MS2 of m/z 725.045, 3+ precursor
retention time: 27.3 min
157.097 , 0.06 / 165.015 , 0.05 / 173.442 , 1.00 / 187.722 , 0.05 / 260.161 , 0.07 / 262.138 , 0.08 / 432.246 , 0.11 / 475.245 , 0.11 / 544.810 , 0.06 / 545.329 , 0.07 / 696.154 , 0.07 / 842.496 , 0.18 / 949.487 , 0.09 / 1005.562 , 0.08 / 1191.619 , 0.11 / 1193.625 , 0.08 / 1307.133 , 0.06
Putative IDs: {"VGSDIENHKSTYPSLLGLDK": "90%"}
Mods: none; Molecular formula: C95H153N25O33; Calculated monoisotopic mass: 2172.1063 Da; Explained intensity: 30%; Cleavages seen: 7 of 19; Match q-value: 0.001; Measured neutral mass: 2172.113 Da
Assigned peaks: 157.097 is b2, 262.138 is y2, 432.246 is y4, 544.810 is y10-H2O^2, 545.329 is y5, 842.496 is y8, 1005.562 is y9, 1193.625 is y11

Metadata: The sample under study is from Clostridioides difficile 630. Sample conditions: strain: 630; material: cell lysate; extract: RNA-bait pull-down eluate (streptavidin beads). Cleaved with trypsin. For these measurements the instrument was Orbitrap Fusion and fragmentation was done by HCD.